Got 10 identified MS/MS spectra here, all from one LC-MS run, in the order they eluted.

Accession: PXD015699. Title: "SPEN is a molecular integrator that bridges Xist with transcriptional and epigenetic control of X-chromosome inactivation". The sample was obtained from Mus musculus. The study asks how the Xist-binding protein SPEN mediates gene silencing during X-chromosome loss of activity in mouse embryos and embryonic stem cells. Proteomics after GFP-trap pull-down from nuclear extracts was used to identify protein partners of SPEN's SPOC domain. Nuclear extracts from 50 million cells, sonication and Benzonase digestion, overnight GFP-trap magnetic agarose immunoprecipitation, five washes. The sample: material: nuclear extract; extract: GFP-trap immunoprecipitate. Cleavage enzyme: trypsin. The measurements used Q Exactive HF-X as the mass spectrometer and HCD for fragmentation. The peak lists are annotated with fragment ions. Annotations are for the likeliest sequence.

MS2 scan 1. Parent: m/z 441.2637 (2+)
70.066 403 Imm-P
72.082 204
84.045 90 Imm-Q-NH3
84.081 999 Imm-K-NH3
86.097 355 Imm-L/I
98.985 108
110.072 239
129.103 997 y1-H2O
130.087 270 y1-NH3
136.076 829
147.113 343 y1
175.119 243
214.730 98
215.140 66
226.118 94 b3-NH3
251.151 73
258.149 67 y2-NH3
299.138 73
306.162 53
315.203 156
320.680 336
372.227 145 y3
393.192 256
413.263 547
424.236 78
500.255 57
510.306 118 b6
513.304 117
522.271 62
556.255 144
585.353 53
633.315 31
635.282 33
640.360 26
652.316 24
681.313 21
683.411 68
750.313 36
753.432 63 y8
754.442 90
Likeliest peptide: KGGPGLPQK
Confidence: strong
Could also be: none close

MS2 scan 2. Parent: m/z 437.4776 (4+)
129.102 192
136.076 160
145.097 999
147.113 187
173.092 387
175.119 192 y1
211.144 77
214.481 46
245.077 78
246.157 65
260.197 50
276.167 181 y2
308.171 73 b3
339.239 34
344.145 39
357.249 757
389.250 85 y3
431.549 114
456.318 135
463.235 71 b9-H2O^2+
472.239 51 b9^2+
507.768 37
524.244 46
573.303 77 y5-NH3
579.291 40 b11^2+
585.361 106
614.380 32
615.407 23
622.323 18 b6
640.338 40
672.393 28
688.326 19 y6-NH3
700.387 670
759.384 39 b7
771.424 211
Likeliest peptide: GLHVQSHPSVDSNLTR
Confidence: very strong
Could also be: none close

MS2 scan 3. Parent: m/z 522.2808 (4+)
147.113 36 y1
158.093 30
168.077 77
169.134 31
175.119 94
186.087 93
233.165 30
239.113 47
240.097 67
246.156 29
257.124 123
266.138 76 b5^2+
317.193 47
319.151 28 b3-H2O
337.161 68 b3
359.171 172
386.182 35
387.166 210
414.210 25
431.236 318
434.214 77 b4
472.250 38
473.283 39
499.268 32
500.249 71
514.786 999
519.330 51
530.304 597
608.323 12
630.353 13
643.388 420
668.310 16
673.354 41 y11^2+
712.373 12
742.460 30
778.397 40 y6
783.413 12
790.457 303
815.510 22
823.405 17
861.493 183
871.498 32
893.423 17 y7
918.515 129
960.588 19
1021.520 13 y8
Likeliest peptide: HAQPPPLPVQKDPELYEK
Confidence: strong
Could also be: none close

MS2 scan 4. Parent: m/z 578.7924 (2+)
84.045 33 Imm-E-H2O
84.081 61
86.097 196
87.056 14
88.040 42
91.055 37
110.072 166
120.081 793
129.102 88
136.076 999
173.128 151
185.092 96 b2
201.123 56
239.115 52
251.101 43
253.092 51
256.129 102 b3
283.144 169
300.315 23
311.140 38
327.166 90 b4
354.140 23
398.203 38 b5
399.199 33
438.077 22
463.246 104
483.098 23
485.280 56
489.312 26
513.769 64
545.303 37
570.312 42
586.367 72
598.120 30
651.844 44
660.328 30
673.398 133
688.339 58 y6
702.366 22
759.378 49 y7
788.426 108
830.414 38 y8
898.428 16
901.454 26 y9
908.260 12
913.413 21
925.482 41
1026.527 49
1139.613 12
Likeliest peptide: (+42.01)-AAAAAAGPEMVR
Confidence: strong
Could also be: none close

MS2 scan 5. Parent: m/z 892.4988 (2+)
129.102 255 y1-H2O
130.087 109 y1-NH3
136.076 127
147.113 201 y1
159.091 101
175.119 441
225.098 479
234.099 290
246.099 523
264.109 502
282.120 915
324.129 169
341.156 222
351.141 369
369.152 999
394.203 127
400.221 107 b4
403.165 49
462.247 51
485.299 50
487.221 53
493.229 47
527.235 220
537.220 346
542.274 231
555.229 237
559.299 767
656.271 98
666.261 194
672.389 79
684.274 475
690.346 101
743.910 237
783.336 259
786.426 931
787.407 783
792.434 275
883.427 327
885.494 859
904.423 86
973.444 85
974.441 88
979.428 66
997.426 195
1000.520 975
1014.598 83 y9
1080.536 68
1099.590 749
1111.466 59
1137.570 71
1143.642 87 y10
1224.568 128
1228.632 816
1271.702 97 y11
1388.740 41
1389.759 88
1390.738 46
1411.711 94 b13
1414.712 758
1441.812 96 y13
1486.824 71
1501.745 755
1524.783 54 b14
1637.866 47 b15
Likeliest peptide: LTQGLQEALDRADLLK
Confidence: strong
Could also be: none close
Probably co-isolated: GSHSWEVDVGGLPTWR, 2+, precursor 891.93. Ions: 175.12 = y1, 282.12 = b3, 369.15 = b4, 462.25 = y3, 555.23 = b5, 559.30 = y4, 672.39 = y5, 684.27 = b6, 786.43 = y7, 885.49 = y8, 1000.52 = y9, 1099.59 = y10, 1224.57 = b12, 1228.63 = y11, 1414.71 = y12, 1501.75 = y13

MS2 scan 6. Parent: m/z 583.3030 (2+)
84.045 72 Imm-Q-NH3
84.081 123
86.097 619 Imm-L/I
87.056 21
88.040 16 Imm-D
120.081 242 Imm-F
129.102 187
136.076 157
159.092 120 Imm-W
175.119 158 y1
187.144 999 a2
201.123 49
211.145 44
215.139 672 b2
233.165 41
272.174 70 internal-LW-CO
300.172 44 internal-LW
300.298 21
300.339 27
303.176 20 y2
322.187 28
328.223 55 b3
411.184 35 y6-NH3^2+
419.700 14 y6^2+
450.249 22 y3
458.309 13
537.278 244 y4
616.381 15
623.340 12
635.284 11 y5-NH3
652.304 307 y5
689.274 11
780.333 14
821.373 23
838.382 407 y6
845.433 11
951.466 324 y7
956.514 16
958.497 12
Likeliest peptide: TLLWDSFQR
Confidence: very strong
Could also be: none close

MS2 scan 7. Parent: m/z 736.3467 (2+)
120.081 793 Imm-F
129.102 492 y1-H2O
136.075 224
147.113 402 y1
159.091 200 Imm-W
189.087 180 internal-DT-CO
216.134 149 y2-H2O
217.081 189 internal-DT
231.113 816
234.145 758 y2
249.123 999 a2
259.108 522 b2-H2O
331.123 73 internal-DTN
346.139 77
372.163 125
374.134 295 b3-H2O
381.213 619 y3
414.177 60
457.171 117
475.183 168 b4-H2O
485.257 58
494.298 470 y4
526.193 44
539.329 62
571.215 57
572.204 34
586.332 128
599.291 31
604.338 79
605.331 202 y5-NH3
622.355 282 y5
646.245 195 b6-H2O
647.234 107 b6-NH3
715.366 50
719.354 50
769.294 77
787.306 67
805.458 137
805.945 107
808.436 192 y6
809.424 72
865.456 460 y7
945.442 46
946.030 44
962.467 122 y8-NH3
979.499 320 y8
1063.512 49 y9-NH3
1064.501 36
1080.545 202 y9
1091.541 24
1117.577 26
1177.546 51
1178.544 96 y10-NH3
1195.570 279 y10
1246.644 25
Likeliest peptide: EFDTNGWQLFSK
Confidence: very strong
Could also be: none close

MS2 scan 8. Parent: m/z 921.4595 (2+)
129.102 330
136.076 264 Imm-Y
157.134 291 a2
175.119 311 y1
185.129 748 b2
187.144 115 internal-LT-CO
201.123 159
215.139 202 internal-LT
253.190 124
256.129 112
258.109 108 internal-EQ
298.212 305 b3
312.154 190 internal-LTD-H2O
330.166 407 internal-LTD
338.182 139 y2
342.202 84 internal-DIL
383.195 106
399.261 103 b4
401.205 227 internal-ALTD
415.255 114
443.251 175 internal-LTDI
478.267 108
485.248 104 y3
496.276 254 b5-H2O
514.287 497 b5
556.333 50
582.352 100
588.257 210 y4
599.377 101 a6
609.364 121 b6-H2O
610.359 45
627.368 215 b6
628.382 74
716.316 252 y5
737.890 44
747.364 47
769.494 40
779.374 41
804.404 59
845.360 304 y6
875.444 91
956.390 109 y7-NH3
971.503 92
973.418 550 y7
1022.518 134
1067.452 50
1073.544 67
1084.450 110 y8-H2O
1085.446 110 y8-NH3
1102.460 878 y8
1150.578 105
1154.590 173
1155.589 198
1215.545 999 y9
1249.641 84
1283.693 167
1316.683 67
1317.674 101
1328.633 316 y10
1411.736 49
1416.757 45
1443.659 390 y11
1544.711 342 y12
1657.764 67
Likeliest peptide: LALTDILEQEQCFYR
Confidence: very strong
Could also be: none close

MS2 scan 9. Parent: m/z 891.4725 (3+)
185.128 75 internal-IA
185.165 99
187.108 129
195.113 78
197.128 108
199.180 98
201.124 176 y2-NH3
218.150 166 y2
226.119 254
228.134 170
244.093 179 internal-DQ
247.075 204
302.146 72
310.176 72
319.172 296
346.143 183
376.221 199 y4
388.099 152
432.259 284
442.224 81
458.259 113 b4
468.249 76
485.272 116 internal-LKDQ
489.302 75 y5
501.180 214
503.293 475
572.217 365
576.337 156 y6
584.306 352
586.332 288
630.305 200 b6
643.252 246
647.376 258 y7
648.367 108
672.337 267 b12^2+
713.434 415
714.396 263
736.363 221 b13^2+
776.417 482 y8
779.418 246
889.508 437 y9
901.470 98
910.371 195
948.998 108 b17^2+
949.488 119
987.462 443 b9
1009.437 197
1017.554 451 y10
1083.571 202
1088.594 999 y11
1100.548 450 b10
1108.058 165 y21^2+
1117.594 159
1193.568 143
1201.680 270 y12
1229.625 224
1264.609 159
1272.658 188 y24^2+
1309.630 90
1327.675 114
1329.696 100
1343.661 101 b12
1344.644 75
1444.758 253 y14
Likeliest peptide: KSLEGDLEDLKDQIAQLEASLSAAK
Confidence: very strong
Could also be: none close

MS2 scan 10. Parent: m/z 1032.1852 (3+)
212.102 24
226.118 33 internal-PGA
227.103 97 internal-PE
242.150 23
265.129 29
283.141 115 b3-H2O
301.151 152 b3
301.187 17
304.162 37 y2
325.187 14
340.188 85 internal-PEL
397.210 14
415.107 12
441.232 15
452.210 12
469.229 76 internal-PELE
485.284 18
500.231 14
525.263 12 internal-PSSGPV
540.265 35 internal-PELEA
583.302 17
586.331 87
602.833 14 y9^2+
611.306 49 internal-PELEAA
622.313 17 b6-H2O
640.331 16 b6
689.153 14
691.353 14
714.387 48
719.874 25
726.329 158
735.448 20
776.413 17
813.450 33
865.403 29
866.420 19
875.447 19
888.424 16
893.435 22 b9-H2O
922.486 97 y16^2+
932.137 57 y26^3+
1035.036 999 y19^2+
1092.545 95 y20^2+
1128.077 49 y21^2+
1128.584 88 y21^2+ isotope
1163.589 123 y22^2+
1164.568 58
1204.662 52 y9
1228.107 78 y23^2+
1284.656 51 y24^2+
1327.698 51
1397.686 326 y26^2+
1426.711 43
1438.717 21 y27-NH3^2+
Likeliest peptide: NSVPELEAADPGAPSSGPVDLFRELLEER
Confidence: strong
Could also be: none close